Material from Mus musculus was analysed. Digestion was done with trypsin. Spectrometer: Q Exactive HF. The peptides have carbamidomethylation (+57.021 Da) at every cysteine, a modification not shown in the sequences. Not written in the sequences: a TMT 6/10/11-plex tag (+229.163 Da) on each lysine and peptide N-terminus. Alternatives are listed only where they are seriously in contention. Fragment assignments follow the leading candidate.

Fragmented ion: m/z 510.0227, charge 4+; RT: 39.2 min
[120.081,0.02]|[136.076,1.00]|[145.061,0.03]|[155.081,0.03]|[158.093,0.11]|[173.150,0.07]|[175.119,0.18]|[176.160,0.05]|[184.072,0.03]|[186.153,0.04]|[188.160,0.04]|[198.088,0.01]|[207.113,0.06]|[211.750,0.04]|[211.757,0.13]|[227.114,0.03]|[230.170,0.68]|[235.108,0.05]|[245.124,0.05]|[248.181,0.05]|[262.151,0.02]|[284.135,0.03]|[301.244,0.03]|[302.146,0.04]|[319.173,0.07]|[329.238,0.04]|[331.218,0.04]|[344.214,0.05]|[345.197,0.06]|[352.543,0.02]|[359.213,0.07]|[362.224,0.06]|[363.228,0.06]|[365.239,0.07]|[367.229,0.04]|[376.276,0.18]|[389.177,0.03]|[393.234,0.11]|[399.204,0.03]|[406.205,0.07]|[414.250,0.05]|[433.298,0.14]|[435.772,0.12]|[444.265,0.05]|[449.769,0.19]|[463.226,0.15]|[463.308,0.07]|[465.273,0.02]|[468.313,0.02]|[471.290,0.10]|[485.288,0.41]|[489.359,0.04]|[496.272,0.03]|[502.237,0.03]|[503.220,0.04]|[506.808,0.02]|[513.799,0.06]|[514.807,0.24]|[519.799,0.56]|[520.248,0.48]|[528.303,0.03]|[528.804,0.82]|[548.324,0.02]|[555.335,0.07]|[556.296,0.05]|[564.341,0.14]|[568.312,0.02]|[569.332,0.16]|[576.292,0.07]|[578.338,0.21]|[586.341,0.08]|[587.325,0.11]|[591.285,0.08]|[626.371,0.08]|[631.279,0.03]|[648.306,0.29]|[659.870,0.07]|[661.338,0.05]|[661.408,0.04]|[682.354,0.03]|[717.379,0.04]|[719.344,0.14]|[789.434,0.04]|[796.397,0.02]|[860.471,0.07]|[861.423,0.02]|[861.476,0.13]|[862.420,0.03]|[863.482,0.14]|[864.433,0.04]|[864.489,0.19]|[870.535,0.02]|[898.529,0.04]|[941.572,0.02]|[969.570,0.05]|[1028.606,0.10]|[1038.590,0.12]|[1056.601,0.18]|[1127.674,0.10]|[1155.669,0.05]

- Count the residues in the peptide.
  20 residues long.

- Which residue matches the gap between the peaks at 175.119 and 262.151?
  The gap amounts to 87.032; the matching residue is serine (S) at residue mass 87.032.

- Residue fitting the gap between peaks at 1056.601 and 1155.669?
  The residue matching the gap of 99.068 is valine (V), residue mass 99.068.

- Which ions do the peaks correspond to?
  y1+ (175.119) | y2+ (262.151) | y3+ (319.173) | y4+ (406.205) | y5+ (463.226) | y6+ (520.248) | y7+ (591.285) | y8+ (648.306) | y9+ (719.344) | b1+ (329.238) | b6++ (414.250) | b7+ (898.529) | b7++ (449.769) | b8+ (969.570) | b8++ (485.288) | b9+ (1056.601) | b9++ (528.804) | b10+ (1155.669) | b10++ (578.338) | b11++ (659.870) | y1-NH3+ (158.093) | y2-NH3+ (245.124) | y3-NH3+ (302.146) | y4-NH3+ (389.177) | y6-H2O+ (502.237) | y6-NH3+ (503.220) | y8-NH3+ (631.279) | b2-NH3+ (468.313) | b5-NH3++ (362.224) | b9-H2O+ (1038.590) | b9-H2O++ (519.799) | b10-H2O++ (569.332) | a1+ (301.244) | a7+ (870.535) | a8+ (941.572) | a9+ (1028.606) | a10+ (1127.674) | GS internal (145.061) | YA-CO internal (207.113) | YA internal (235.108) | Imm-Y (136.076) | tag ion (230.170)

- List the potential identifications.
    VRPASSAASVYAGAGGSGSR	secure

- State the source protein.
  Keratin, type I cytoskeletal 18 (Krt18, P05784), residues 27 to 46.

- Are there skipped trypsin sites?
  There are none.

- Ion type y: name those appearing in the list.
  y1, y2, y3, y4, y5, y6, y7, y8 and y9.